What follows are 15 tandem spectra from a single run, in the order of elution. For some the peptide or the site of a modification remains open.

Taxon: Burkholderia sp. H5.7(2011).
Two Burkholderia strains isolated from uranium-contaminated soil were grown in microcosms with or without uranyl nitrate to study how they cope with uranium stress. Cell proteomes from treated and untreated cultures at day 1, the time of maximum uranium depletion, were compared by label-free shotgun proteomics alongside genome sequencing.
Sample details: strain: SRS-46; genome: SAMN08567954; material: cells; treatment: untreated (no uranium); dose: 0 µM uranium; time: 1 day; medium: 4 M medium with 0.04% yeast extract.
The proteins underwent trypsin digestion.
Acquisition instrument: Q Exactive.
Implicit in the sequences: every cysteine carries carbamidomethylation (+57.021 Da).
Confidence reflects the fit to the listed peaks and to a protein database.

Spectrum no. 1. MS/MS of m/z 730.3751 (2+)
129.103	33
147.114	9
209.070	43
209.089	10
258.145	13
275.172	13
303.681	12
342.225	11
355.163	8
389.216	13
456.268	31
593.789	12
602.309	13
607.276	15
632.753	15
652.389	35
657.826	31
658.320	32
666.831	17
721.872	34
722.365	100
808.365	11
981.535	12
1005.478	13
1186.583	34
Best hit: GKRNPVTTGCNQK [0.99]
Ion assignments: y1 147.114 | y2 275.172 | y3 389.216 | y7 808.365 | b3 342.225 | b4 456.268 | b6 652.389 | y1-H2O 129.103 | y2-NH3 258.145 | precursor-NH3²⁺ 721.872

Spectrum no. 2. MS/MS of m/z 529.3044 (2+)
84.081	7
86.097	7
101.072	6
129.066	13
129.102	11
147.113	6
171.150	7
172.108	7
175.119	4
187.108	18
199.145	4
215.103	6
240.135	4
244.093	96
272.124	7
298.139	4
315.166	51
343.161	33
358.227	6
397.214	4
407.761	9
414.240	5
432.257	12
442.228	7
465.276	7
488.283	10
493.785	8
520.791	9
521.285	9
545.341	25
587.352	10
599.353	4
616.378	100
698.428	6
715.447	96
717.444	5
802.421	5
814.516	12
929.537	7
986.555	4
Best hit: AGDVVAIREK [0.99]
Ion assignments: y1 147.113 | y3 432.257 | y4 545.341 | y5 616.378 | y6 715.447 | y6²⁺ 358.227 | y7 814.516 | y7²⁺ 407.761 | y8 929.537 | y8²⁺ 465.276 | y9 986.555 | y9²⁺ 493.785 | b2 129.066 | b3 244.093 | b4 343.161 | b5 442.228 | y1-H2O 129.102 | y5-NH3 599.353 | a2 101.072 | a4 315.166 | precursor-NH3²⁺ 520.791 | int. VV-CO 171.150 | int. DV-CO 187.108 | int. VV 199.145 | int. DV 215.103 | int. GDV 272.124 | immonium K-NH3 84.081 | immonium L/I 86.097

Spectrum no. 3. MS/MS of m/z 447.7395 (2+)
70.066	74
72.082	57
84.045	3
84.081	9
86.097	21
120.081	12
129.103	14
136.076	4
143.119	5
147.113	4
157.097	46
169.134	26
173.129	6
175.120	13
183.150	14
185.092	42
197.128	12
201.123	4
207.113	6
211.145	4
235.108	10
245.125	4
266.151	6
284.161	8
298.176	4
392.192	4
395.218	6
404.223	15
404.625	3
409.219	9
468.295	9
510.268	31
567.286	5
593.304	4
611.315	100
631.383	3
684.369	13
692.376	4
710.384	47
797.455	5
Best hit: SPVTTFSR [0.99]
Ion assignments: y1 175.120 | y3 409.219 | y4 510.268 | y5 611.315 | y6 710.384 | y7²⁺ 404.223 | b2 185.092 | b3 284.161 | y2-NH3 245.125 | y3-NH3 392.192 | y5-H2O 593.304 | y6-H2O 692.376 | y7-H2O²⁺ 395.218 | b3-H2O 266.151 | a2 157.097 | int. PV-CO 169.134 | int. VT-CO 173.129 | int. PV 197.128 | int. VT 201.123 | int. FS-CO 207.113 | int. FS 235.108 | int. PVT 298.176 | immonium P 70.066 | immonium V 72.082 | immonium F 120.081

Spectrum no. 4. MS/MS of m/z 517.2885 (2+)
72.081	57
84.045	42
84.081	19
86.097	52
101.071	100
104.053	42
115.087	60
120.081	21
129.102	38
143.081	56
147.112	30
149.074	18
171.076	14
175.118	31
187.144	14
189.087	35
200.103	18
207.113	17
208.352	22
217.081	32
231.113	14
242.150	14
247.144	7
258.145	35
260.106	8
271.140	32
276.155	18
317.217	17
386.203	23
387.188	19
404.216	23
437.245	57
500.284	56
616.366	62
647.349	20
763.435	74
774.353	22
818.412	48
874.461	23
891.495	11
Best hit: AAQFVLQEK [0.99]
Ion assignments: y1 147.112 | y2 276.155 | y3 404.216 | y5 616.366 | y6 763.435 | y7 891.495 | b2 143.081 | b3 271.140 | y1-H2O 129.102 | y2-H2O 258.145 | y3-H2O 386.203 | y3-NH3 387.188 | y7-NH3 874.461 | y7-H2O²⁺ 437.245 | a2 115.087 | int. AQ 200.103 | int. LQ 242.150 | int. FV 247.144 | immonium V 72.081 | immonium E-H2O 84.045 | immonium K-NH3 84.081 | immonium L/I 86.097 | immonium Q 101.071 | immonium F 120.081

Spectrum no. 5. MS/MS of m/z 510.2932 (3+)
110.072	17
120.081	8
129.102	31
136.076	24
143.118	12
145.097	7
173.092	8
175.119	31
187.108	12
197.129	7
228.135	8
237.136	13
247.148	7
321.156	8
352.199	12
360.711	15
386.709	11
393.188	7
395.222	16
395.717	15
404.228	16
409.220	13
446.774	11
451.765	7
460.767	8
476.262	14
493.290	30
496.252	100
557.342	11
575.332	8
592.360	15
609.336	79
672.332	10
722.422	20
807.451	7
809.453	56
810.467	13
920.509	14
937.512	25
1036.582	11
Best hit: KQVHVQSLISAYR [0.99]
Ion assignments: y1 175.119 | y3 409.220 | y4 496.252 | y5 609.336 | y6 722.422 | y7 809.453 | y8 937.512 | y9 1036.582 | b4 493.290 | b4²⁺ 247.148 | b5 592.360 | b6²⁺ 360.711 | b7 807.451 | b7²⁺ 404.228 | b8²⁺ 460.767 | y2-NH3 321.156 | b2-H2O²⁺ 120.081 | b4-NH3 476.262 | b5-NH3 575.332 | b6-NH3²⁺ 352.199 | b7-H2O²⁺ 395.222 | b7-NH3²⁺ 395.717 | b8-H2O²⁺ 451.765 | int. QV 228.135 | int. VH 237.136 | immonium H 110.072 | immonium Y 136.076

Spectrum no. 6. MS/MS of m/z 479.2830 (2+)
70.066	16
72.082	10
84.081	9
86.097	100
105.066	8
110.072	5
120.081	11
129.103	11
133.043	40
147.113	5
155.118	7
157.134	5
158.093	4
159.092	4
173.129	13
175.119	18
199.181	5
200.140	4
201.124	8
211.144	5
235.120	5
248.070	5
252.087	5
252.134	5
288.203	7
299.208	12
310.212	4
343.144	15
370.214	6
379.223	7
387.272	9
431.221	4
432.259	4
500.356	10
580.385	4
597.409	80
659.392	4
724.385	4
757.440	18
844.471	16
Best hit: LSCPLVLR [0.99]
Ion assignments: y1 175.119 | y2 288.203 | y3 387.272 | y4 500.356 | y5 597.409 | y5²⁺ 299.208 | y6 757.440 | y6²⁺ 379.223 | y7 844.471 | b2 201.124 | y1-NH3 158.093 | y5-NH3 580.385 | b3-H2O 343.144 | a2 173.129 | int. PL 211.144 | int. SC 248.070 | int. PLV 310.212 | immonium P 70.066 | immonium V 72.082 | immonium L/I 86.097 | immonium C(cam) 133.043

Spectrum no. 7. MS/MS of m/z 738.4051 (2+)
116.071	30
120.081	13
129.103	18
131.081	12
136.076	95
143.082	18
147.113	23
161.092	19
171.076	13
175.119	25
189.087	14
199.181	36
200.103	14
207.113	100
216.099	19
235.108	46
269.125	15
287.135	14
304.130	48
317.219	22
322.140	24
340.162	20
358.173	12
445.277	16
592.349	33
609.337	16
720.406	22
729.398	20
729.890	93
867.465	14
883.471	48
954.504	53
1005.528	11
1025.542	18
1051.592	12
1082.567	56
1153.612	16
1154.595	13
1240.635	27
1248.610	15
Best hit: RGGGPTLVEALSYR [0.60]; else anything else [0.40]
Ion assignments: y1 175.119 | y5 609.337 | b9 867.465 | b11 1051.592 | b8-H2O 720.406 | precursor-H2O²⁺ 729.398 | precursor-NH3²⁺ 729.890 | int. GGGP 269.125 | immonium Y 136.076
Probably mixed in: AYSAGAAYQFQGLK, 2+, precursor 737.87. Ions: y1 147.113 | b2 235.108 | y3 317.219 | b3 322.140 | y4 445.277 | y5 592.349 | y7 883.471 | y8 954.504 | y9 1025.542 | y10 1082.567 | y12 1240.635

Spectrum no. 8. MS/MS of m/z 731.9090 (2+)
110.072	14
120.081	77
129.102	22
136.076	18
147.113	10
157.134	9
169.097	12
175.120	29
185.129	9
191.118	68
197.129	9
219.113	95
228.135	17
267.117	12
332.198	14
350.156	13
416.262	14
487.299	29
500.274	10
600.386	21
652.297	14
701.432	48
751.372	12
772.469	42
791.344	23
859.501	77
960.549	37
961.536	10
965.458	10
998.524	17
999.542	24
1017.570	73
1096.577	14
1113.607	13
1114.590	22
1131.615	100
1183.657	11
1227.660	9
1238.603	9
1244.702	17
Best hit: AFINGTSATLAQLR [0.99]
Ion assignments: y1 175.120 | y3 416.262 | y4 487.299 | y5 600.386 | y6 701.432 | y7 772.469 | y8 859.501 | y9 960.549 | y10 1017.570 | y11 1131.615 | y12 1244.702 | b2 219.113 | b3 332.198 | y11-H2O 1113.607 | y11-NH3 1114.590 | a2 191.118 | int. LA-CO 157.134 | int. LA 185.129 | int. IN 228.135 | immonium F 120.081

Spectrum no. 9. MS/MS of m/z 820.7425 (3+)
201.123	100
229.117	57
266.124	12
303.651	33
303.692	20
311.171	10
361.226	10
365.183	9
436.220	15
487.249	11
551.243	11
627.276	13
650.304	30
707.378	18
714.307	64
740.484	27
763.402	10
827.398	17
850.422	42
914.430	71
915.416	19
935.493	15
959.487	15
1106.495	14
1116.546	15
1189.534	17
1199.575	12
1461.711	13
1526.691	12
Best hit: VEGGLTIHQPSGEQLSIYDAAM[Oxidation]K [0.90]
Ion assignments: y3 365.183 | y4 436.220 | y5 551.243 | y6 714.307 | y7 827.398 | y8 914.430 | y21²⁺ 1116.546 | b2 229.117 | b9 935.493 | y5-CH4SO 487.249 | y8-CH4SO 850.422 | y14-CH4SO 1461.711 | a2 201.123 | int. HQ 266.124

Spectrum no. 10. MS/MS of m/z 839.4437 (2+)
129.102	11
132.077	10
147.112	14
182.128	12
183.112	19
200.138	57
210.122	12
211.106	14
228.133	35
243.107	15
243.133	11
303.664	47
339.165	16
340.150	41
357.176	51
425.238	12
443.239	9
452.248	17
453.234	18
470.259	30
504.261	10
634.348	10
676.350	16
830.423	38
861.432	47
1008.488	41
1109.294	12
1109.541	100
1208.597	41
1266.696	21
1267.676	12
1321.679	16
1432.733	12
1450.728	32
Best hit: QVELVTFGQATELDK [0.99]
Ion assignments: y1 147.112 | y4 504.261 | y6 676.350 | y8 861.432 | y9 1008.488 | y10 1109.541 | y11 1208.597 | y12 1321.679 | y13 1450.728 | b2 228.133 | b3 357.176 | b4 470.259 | y1-H2O 129.102 | y13-H2O 1432.733 | b2-H2O 210.122 | b2-NH3 211.106 | b3-H2O 339.165 | b3-NH3 340.150 | b4-H2O 452.248 | b4-NH3 453.234 | a2 200.138 | precursor-H2O²⁺ 830.423 | int. EL 243.133

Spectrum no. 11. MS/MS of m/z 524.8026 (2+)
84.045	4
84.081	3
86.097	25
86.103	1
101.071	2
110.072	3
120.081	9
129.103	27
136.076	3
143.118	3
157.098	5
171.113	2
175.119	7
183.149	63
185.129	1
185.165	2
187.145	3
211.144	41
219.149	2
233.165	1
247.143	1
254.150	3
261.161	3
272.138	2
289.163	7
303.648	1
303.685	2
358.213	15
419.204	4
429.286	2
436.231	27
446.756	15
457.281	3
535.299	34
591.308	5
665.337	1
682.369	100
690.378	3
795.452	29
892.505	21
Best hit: GVPLFVFGGR [0.99]
Ion assignments: y1 175.119 | y3 289.163 | y4 436.231 | y5 535.299 | y6 682.369 | y7 795.452 | y8 892.505 | y8²⁺ 446.756 | b2 157.098 | b3 254.150 | y3-NH3 272.138 | y4-NH3 419.204 | y6-NH3 665.337 | a2 129.103 | int. PL-CO 183.149 | int. PL 211.144 | int. FV-CO 219.149 | int. LF-CO 233.165 | int. FV 247.143 | int. LF 261.161 | int. PLF 358.213 | int. VPLF 457.281 | immonium L/I 86.097 | immonium F 120.081

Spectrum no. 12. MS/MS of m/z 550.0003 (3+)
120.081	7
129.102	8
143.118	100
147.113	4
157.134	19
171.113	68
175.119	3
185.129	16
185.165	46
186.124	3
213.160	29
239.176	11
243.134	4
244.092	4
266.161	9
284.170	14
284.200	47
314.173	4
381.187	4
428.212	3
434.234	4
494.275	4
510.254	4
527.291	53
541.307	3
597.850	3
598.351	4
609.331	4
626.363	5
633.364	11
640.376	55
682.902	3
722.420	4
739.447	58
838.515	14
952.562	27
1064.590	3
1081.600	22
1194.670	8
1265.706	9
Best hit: AVLVALENVVLGSVHK [0.99]
Ion assignments: y1 147.113 | y2 284.170 | y5 527.291 | y6 640.376 | y7 739.447 | y8 838.515 | y9 952.562 | y10 1081.600 | y10²⁺ 541.307 | y11 1194.670 | y11²⁺ 597.850 | y12 1265.706 | y12²⁺ 633.364 | y13²⁺ 682.902 | b2 171.113 | b3 284.200 | y1-H2O 129.102 | y2-H2O 266.161 | y7-NH3 722.420 | y10-NH3 1064.590 | a2 143.118 | int. AL-CO 157.134 | int. AL 185.129 | int. VL-CO 185.165 | int. VL 213.160 | int. LE 243.134 | int. EN 244.092 | int. ALE 314.173 | int. GSVH 381.187 | int. ALEN 428.212 | y11²⁺+i 598.351

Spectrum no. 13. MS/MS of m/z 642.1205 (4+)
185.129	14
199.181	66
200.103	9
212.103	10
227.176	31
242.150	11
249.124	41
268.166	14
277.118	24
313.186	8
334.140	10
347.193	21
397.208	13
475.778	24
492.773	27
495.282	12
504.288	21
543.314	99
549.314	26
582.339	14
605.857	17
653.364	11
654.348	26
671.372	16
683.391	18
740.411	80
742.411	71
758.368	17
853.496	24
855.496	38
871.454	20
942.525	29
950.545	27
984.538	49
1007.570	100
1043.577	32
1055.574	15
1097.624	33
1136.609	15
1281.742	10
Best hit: LLSVKDAQELIALQASLTQPVAEK [0.90]
Ion assignments: y3 347.193 | y5 543.314 | y6 671.372 | y10 1043.577 | b2 227.176 | b8 855.496 | b9 984.538 | b9²⁺ 492.773 | b10 1097.624 | b10²⁺ 549.314 | b11²⁺ 605.857 | b12 1281.742 | y6-H2O 653.364 | y6-NH3 654.348 | a2 199.181 | int. IA 185.129 | int. AQ 200.103 | int. LQ 242.150 | int. PVA 268.166 | int. ALQ 313.186 | int. PVAE 397.208

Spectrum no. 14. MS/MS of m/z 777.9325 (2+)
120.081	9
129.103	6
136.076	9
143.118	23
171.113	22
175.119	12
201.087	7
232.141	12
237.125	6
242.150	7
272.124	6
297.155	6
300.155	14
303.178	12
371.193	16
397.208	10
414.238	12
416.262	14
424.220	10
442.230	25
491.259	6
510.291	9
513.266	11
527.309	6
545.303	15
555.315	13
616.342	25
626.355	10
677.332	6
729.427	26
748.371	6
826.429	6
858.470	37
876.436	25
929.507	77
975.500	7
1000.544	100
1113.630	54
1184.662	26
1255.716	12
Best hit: GLEAALAAELAEIAGR [0.99]
Ion assignments: y1 175.119 | y2 232.141 | y3 303.178 | y4 416.262 | y5 545.303 | y6 616.342 | y7 729.427 | y8 858.470 | y9 929.507 | y10 1000.544 | y11 1113.630 | y12 1184.662 | b2 171.113 | b3 300.155 | b4 371.193 | b5 442.230 | b6 555.315 | b7 626.355 | b9 826.429 | b5-H2O 424.220 | a2 143.118 | a5 414.238 | int. EA 201.087 | int. IAG 242.150 | int. EAA 272.124

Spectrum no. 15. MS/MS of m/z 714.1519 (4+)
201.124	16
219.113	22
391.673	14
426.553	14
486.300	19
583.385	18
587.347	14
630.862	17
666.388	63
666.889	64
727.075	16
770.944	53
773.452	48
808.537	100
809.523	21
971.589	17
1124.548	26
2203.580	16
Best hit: AFYVDKLTEGIATIAAAFYPKPVIVR [0.90]
Ion assignments: y5 583.385 | y7 808.537 | y8 971.589 | y8²⁺ 486.300 | y12²⁺ 666.388 | y14²⁺ 773.452 | b2 219.113 | b10 1124.548 | y12²⁺+i 666.889